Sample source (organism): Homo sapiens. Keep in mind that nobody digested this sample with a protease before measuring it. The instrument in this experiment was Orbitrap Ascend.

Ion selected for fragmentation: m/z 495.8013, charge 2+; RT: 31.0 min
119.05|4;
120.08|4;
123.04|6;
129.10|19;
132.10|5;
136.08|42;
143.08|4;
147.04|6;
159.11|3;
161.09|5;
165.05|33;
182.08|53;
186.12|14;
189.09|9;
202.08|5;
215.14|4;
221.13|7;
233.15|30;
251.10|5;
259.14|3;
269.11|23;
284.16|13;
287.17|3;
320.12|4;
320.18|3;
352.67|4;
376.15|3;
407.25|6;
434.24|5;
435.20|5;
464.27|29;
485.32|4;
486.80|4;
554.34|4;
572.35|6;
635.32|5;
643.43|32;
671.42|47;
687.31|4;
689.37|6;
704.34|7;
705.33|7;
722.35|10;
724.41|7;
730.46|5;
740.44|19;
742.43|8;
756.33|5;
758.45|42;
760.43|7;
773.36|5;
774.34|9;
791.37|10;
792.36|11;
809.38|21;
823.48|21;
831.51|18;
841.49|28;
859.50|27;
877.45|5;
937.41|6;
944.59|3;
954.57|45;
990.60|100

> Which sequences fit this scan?
RKVTSVSTL (secure, 99%)

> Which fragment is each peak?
{"y(1)": 132.10, "y(2)-H2O": 215.14, "y(2)": 233.15, "y(3)": 320.18, "b(4)": 485.32, "precursor-H2O++": 486.80, "b(5)-H2O": 554.34, "b(5)": 572.35, "a(6)": 643.43, "b(6)": 671.42, "a(7)": 730.46, "b(7)-H2O": 740.44, "b(7)": 758.45, "a(8)": 831.51, "b(8)-H2O": 841.49, "b(8)": 859.50, "precursor": 990.60}
Looks chimeric with: GKTFSNSSY (2+, m/z 495.73): y(1) 182.08, b(2) 186.12, y(2) 269.11, b(3) 287.17, b(4) 434.24, b(6) 635.32, b(7) 722.35, b(8) 809.38